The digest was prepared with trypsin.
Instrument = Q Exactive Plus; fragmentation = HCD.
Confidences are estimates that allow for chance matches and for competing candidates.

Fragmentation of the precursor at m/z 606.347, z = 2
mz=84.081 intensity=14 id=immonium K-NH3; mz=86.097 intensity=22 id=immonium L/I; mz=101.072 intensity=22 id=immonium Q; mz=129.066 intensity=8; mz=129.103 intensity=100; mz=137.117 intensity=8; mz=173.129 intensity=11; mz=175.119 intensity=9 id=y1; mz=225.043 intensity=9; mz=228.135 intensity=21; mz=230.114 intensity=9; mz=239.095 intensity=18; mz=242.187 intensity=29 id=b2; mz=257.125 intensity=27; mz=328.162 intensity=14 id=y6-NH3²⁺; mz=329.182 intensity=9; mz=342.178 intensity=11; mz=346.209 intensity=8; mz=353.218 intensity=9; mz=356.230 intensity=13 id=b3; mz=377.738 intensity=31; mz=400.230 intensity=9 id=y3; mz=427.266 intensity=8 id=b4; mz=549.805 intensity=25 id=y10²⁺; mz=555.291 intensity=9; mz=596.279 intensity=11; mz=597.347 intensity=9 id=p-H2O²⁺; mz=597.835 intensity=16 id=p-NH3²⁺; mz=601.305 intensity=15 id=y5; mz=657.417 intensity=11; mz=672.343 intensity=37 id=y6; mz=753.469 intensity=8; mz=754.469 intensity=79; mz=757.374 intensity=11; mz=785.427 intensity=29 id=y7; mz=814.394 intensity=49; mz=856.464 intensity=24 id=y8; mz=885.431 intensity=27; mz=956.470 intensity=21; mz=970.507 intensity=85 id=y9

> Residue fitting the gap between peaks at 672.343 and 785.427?
Spacing 113.084 -> leucine or isoleucine (L/I), residue mass 113.084.

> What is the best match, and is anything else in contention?
LKNALANSPQR
Reliability: 99%